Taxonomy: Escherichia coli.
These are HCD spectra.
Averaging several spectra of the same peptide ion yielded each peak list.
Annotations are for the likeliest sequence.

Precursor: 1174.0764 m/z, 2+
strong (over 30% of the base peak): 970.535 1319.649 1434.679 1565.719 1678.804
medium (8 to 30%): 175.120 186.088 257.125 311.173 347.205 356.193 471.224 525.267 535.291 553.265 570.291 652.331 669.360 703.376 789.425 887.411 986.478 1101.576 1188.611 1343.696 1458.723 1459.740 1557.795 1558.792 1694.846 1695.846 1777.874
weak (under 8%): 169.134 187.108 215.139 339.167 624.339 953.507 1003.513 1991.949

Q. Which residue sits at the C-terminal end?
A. R (arginine).

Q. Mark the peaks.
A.
| m/z | ion |
|---|---|
| 175.120 | y1 |
| 186.088 | b2 |
| 257.125 | b3 |
| 339.167 | b4-17 |
| 347.205 | y3 |
| 356.193 | b4 |
| 471.224 | b5 |
| 553.265 | b6-17 |
| 570.291 | b6 |
| 652.331 | b7-17 |
| 669.360 | b7 |
| 703.376 | y7 |
| 953.507 | y10-17 |
| 970.535 | y10 |
| 1101.576 | y11 |
| 1188.611 | y12 |
| 1319.649 | y13 |
| 1434.679 | y14 |
| 1565.719 | y15 |
| 1678.804 | y16 |
| 1777.874 | y17 |

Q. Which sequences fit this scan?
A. ANAVDVVLMDMSMPGIGGLEATR
Certainty: 99%

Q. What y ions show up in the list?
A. y1, y3, y7, y10, y11, y12, y13, y14, y15, y16 and y17.

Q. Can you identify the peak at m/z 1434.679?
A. m/z 1434.679 is due to y14, that is, the last 14 residues (DMSMPGIGGLEATR), charge 1+.

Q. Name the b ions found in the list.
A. b2, b3, b4, b5, b6 and b7.